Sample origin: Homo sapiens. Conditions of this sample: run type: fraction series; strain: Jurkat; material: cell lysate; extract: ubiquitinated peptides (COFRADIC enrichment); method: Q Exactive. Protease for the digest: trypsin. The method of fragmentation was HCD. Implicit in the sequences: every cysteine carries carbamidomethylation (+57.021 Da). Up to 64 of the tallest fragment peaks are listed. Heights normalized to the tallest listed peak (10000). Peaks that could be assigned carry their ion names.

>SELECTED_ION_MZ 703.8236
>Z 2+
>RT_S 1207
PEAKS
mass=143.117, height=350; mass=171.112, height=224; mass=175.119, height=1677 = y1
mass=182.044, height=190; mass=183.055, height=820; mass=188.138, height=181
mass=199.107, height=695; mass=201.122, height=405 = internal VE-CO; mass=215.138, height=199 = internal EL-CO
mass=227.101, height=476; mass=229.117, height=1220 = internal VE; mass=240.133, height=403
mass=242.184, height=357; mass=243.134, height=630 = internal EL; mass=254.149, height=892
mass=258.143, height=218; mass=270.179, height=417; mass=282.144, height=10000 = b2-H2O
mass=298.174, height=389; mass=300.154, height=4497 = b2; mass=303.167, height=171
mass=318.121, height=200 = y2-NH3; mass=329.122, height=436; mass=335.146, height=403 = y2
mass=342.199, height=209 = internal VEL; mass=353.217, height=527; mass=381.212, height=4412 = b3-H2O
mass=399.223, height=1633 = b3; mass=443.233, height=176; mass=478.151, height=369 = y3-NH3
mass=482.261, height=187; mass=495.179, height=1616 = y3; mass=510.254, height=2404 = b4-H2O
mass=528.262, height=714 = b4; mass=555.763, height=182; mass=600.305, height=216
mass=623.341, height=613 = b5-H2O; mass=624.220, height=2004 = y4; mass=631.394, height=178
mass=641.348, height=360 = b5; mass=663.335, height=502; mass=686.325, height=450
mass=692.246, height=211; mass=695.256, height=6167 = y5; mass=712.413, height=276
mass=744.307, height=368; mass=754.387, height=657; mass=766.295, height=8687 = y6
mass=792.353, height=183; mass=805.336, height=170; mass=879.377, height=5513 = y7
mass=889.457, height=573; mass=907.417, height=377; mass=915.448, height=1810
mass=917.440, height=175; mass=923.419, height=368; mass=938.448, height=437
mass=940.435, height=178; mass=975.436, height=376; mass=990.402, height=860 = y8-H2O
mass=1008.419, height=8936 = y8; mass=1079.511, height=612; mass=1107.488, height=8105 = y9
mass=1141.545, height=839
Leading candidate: [Acetyl]-EKVELAAECCR - 99%
Molecular formula: C56H95N17O21S2 | Mass error: -0.2 ppm | Share of listed intensity explained: 82% | Bonds covered: 9 of 10 | Observed mass: 1405.633 Da